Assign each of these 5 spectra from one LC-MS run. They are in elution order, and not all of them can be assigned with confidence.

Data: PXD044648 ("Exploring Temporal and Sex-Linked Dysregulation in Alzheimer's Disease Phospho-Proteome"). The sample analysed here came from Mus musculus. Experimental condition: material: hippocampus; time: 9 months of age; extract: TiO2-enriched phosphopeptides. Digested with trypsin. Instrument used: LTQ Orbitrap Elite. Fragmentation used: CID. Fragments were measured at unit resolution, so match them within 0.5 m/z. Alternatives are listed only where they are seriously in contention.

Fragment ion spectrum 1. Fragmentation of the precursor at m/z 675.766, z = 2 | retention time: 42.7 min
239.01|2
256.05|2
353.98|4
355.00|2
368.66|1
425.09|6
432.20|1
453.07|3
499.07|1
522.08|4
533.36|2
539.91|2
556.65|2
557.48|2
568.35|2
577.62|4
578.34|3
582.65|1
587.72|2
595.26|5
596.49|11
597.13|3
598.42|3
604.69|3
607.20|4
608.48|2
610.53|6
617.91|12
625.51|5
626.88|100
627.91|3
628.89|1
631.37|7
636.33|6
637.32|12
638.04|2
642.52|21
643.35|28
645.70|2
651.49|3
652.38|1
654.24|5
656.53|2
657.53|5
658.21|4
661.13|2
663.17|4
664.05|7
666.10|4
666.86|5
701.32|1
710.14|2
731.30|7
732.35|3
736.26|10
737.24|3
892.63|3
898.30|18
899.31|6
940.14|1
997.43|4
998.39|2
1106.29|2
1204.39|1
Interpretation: S[Phospho]ADVS[Phospho]PTTEGVK (secure, 98%)
Residues the ladder does not order: S1-D3, P6-T8, E9-V11
Peak annotations:
239.01|2 (none)
256.05|2 (b3-H3PO4)
353.98|4 (b3)
355.00|2 (b4-H3PO4)
368.66|1 (none)
425.09|6 (a4)
432.20|1 (y4)
453.07|3 (b4)
499.07|1 (none)
522.08|4 (b5-H3PO4)
533.36|2 (none)
539.91|2 (none)
556.65|2 (none)
557.48|2 (none)
568.35|2 (none)
577.62|4 (none)
578.34|3 (none)
582.65|1 (none)
587.72|2 (none)
595.26|5 (none)
596.49|11 (none)
597.13|3 (none)
598.42|3 (none)
604.69|3 (none)
607.20|4 (none)
608.48|2 (none)
610.53|6 (none)
617.91|12 (none)
625.51|5 (none)
626.88|100 (prec-H3PO4 2+)
627.91|3 (none)
628.89|1 (none)
631.37|7 (none)
636.33|6 (none)
637.32|12 (none)
638.04|2 (none)
642.52|21 (none)
643.35|28 (none)
645.70|2 (none)
651.49|3 (none)
652.38|1 (none)
654.24|5 (none)
656.53|2 (none)
657.53|5 (none)
658.21|4 (none)
661.13|2 (none)
663.17|4 (none)
664.05|7 (none)
666.10|4 (none)
666.86|5 (prec-H2O 2+)
701.32|1 (none)
710.14|2 (none)
731.30|7 (y7)
732.35|3 (y7 iso1)
736.26|10 (none)
737.24|3 (none)
892.63|3 (none)
898.30|18 (y8)
899.31|6 (none)
940.14|1 (none)
997.43|4 (y9)
998.39|2 (y9 iso1)
1106.29|2 (b11-H3PO4)
1204.39|1 (b11)

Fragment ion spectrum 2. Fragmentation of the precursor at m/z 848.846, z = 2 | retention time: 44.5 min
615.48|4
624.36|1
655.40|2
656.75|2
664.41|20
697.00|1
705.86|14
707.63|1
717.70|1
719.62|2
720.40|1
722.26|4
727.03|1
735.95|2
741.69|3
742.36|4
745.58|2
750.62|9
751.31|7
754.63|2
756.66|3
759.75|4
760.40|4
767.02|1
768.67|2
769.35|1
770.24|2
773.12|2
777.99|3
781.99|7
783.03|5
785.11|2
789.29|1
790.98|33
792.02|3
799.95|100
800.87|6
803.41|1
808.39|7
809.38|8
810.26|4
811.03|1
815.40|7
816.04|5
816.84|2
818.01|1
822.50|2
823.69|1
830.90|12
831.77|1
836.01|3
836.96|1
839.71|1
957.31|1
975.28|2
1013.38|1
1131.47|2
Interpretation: TST[Phospho]PVRS[Phospho]PGGSTMMK (favoured, 70%) / TST[Phospho]PVRSPGGS[Phospho]TMMK (outside chance, 15%) / TST[Phospho]PVRSPGGST[Phospho]MMK (outside chance, 10%)
Too few site-determining ions to place the modification firmly.
Protein: Paralemmin-1 (Palm, Q9Z0P4)
Protein positions: 151-165
Peak annotations (best match):
615.48|4 (none)
624.36|1 (b6-H3PO4)
655.40|2 (none)
656.75|2 (none)
664.41|20 (y12 2+)
697.00|1 (none)
705.86|14 (y13-H3PO4 2+)
707.63|1 (none)
717.70|1 (none)
719.62|2 (none)
720.40|1 (none)
722.26|4 (b6)
727.03|1 (none)
735.95|2 (none)
741.69|3 (none)
742.36|4 (none)
745.58|2 (none)
750.62|9 (none)
751.31|7 (none)
754.63|2 (none)
756.66|3 (none)
759.75|4 (none)
760.40|4 (none)
767.02|1 (none)
768.67|2 (none)
769.35|1 (none)
770.24|2 (none)
773.12|2 (none)
777.99|3 (none)
781.99|7 (none)
783.03|5 (none)
785.11|2 (none)
789.29|1 (none)
790.98|33 (none)
792.02|3 (none)
799.95|100 (prec-H3PO4 2+)
800.87|6 (none)
803.41|1 (none)
808.39|7 (y8)
809.38|8 (none)
810.26|4 (none)
811.03|1 (none)
815.40|7 (none)
816.04|5 (none)
816.84|2 (none)
818.01|1 (none)
822.50|2 (none)
823.69|1 (none)
830.90|12 (none)
831.77|1 (none)
836.01|3 (none)
836.96|1 (none)
839.71|1 (none)
957.31|1 (none)
975.28|2 (none)
1013.38|1 (none)
1131.47|2 (none)

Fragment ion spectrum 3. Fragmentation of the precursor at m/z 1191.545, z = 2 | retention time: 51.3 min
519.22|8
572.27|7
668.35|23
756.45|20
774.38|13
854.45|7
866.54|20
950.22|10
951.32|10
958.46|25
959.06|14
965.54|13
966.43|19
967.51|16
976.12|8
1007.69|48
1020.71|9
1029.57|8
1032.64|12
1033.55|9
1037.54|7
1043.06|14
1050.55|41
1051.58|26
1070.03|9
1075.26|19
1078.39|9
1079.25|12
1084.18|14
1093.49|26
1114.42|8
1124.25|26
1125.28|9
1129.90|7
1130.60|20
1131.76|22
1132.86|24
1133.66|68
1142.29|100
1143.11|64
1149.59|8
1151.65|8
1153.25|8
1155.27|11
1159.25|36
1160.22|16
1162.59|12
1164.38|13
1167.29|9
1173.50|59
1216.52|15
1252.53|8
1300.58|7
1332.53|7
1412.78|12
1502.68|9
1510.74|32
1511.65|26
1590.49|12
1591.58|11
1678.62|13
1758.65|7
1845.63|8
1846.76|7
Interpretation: EPAAPAS[Phospho]PAPS[Phospho]PVPSPTPAQPQK (probable, 90%) / EPAAPAS[Phospho]PAPSPVPS[Phospho]PTPAQPQK (outside chance, 5%)
Too few site-determining ions to place the modification firmly.
Protein: MAP7 domain-containing protein 1 (Map7d1, A2AJI0)
Protein positions: 538-560
Residues the ladder does not order: E1-A3, P8-A9, P10-P12, P14-S15, P16-T17, P18-K23
Peak annotations (best match):
519.22|8 (b6-H2O)
572.27|7 (none)
668.35|23 (y6)
756.45|20 (none)
774.38|13 (b9-H3PO4)
854.45|7 (b9-H2O)
866.54|20 (y8)
950.22|10 (none)
951.32|10 (none)
958.46|25 (none)
959.06|14 (y18 2+)
965.54|13 (none)
966.43|19 (none)
967.51|16 (none)
976.12|8 (none)
1007.69|48 (y19 2+)
1020.71|9 (none)
1029.57|8 (y21-H3PO4 2+)
1032.64|12 (y10-H2O)
1033.55|9 (y10-H2O iso1)
1037.54|7 (none)
1043.06|14 (y20 2+)
1050.55|41 (y10)
1051.58|26 (y10 iso1)
1070.03|9 (none)
1075.26|19 (none)
1078.39|9 (y21 2+ or y22-H3PO4 2+)
1079.25|12 (none)
1084.18|14 (none)
1093.49|26 (none)
1114.42|8 (none)
1124.25|26 (none)
1125.28|9 (none)
1129.90|7 (none)
1130.60|20 (none)
1131.76|22 (none)
1132.86|24 (none)
1133.66|68 (none)
1142.29|100 (prec-H3PO4 2+)
1143.11|64 (none)
1149.59|8 (y11)
1151.65|8 (none)
1153.25|8 (none)
1155.27|11 (none)
1159.25|36 (none)
1160.22|16 (none)
1162.59|12 (none)
1164.38|13 (none)
1167.29|9 (none)
1173.50|59 (none)
1216.52|15 (none)
1252.53|8 (none)
1300.58|7 (none)
1332.53|7 (b13)
1412.78|12 (y14-H3PO4)
1502.68|9 (none)
1510.74|32 (y14)
1511.65|26 (y14 iso1)
1590.49|12 (none)
1591.58|11 (none)
1678.62|13 (y16)
1758.65|7 (none)
1845.63|8 (y17)
1846.76|7 (y17 iso1)

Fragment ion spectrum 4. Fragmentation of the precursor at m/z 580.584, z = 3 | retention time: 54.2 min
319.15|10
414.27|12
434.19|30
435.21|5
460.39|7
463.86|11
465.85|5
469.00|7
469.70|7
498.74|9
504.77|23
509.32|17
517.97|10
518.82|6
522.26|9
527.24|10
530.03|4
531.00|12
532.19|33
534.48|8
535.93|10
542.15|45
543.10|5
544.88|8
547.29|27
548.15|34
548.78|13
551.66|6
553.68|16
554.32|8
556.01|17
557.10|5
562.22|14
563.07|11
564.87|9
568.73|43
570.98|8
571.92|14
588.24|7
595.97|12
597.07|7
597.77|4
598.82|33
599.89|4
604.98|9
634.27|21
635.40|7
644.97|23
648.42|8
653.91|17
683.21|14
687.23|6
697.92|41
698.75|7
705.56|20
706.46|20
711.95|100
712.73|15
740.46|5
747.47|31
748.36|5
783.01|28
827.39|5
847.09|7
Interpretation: SRTAS[Phospho]LTS[Phospho]AASIDGSR (outside chance, 15%) / S[Phospho]RTASLTS[Phospho]AASIDGSR (outside chance, 15%) / S[Phospho]RTAS[Phospho]LTSAASIDGSR (outside chance, 10%) / S[Phospho]RTASLT[Phospho]SAASIDGSR (outside chance, 10%)
Too few site-determining ions to place the modification firmly.
Peak annotations (best match):
319.15|10 (y3)
414.27|12 (none)
434.19|30 (y4)
435.21|5 (y4 iso1)
460.39|7 (none)
463.86|11 (none)
465.85|5 (none)
469.00|7 (none)
469.70|7 (none)
498.74|9 (none)
504.77|23 (b10-H3PO4 2+)
509.32|17 (b9-H2O 2+)
517.97|10 (none)
518.82|6 (none)
522.26|9 (none)
527.24|10 (none)
530.03|4 (none)
531.00|12 (none)
532.19|33 (none)
534.48|8 (none)
535.93|10 (none)
542.15|45 (none)
543.10|5 (none)
544.88|8 (b10-H2O 2+)
547.29|27 (y5)
548.15|34 (prec-H3PO4 3+)
548.78|13 (none)
551.66|6 (none)
553.68|16 (b10 2+)
554.32|8 (none)
556.01|17 (none)
557.10|5 (none)
562.22|14 (none)
563.07|11 (none)
564.87|9 (none)
568.73|43 (none)
570.98|8 (none)
571.92|14 (none)
588.24|7 (none)
595.97|12 (none)
597.07|7 (none)
597.77|4 (none)
598.82|33 (none)
599.89|4 (none)
604.98|9 (b12-H3PO4 2+)
634.27|21 (y6)
635.40|7 (y6 iso1)
644.97|23 (b12-H2O 2+)
648.42|8 (none)
653.91|17 (b12 2+ or y12-H2O 2+)
683.21|14 (none)
687.23|6 (none)
697.92|41 (none)
698.75|7 (none)
705.56|20 (none)
706.46|20 (none)
711.95|100 (none)
712.73|15 (none)
740.46|5 (none)
747.47|31 (none)
748.36|5 (none)
783.01|28 (none)
827.39|5 (none)
847.09|7 (none)

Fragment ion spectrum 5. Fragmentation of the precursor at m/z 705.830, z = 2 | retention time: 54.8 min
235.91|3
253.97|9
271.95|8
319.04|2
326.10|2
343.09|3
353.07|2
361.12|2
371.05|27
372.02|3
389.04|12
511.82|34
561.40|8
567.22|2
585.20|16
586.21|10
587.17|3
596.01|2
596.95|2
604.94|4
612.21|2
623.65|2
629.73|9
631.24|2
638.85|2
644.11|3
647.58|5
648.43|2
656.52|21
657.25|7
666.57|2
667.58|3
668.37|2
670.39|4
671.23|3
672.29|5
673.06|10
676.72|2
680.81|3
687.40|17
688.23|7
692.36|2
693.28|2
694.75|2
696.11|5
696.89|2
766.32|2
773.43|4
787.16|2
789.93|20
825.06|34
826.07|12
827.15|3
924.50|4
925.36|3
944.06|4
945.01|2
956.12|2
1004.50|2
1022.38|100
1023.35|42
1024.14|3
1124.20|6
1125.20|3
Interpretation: DSSVPGS[Phospho]PSSIVAK (favoured, 80%) / DSSVPGSPSS[Phospho]IVAK (outside chance, 5%)
Too few site-determining ions to place the modification firmly.
Protein: Dematin (Dmtn, Q9WV69)
Protein positions: 20-33
Peak annotations (best match):
235.91|3 (none)
253.97|9 (none)
271.95|8 (b3-H2O)
319.04|2 (none)
326.10|2 (none)
343.09|3 (none)
353.07|2 (none)
361.12|2 (a4)
371.05|27 (b4-H2O)
372.02|3 (b4-H2O iso1)
389.04|12 (b4)
511.82|34 (y10 2+)
561.40|8 (y11 2+)
567.22|2 (none)
585.20|16 (none)
586.21|10 (none)
587.17|3 (none)
596.01|2 (none)
596.95|2 (none)
604.94|4 (y12 2+)
612.21|2 (b7-H3PO4)
623.65|2 (none)
629.73|9 (none)
631.24|2 (none)
638.85|2 (none)
644.11|3 (none)
647.58|5 (none)
648.43|2 (none)
656.52|21 (none)
657.25|7 (none)
666.57|2 (none)
667.58|3 (none)
668.37|2 (none)
670.39|4 (none)
671.23|3 (none)
672.29|5 (none)
673.06|10 (none)
676.72|2 (none)
680.81|3 (none)
687.40|17 (none)
688.23|7 (none)
692.36|2 (b7-H2O)
693.28|2 (none)
694.75|2 (none)
696.11|5 (none)
696.89|2 (none)
766.32|2 (none)
773.43|4 (none)
787.16|2 (none)
789.93|20 (none)
825.06|34 (none)
826.07|12 (none)
827.15|3 (none)
924.50|4 (y10-H3PO4)
925.36|3 (none)
944.06|4 (none)
945.01|2 (none)
956.12|2 (none)
1004.50|2 (y10-H2O)
1022.38|100 (y10)
1023.35|42 (y10 iso1)
1024.14|3 (none)
1124.20|6 (none)
1125.20|3 (none)